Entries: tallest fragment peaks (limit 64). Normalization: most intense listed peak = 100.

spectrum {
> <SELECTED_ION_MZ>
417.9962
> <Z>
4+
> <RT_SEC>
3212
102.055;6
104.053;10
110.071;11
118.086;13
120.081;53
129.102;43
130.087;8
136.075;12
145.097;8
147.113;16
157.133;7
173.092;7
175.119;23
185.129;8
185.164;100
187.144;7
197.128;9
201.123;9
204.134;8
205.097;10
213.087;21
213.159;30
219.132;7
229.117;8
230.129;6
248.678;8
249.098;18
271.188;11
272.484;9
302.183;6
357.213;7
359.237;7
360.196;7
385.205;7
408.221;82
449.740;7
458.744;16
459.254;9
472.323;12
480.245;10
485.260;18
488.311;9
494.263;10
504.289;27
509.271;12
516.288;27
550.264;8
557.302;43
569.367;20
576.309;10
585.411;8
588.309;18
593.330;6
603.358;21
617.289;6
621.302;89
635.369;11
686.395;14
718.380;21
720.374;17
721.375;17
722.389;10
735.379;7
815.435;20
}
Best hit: LKDLVIATPDVGGSKR (prob. 99%)
Modifications: none
Formula: C73H129N21O23
Precursor mass error: -0.8 ppm
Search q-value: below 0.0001
Observed mass: 1667.956 Da
Residues whose order the peaks leave open: L1-D3, L4-V5, G12-K15
Assignments: y8++ 408.221; y5 504.289; y1 175.119; y6 603.358; y7 718.380; b5 569.367; y8 815.435; y10-H2O++ 485.260; y9++ 458.744; y10++ 494.263; y8+++ 272.484; b3 357.213; y9-H2O++ 449.740; y6++ 302.183

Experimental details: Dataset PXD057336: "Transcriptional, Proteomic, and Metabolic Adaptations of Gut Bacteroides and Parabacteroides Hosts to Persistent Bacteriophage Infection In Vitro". The protease used was trypsin. Fragmentation was carried out by HCD, with Orbitrap Exploris 480 as the instrument.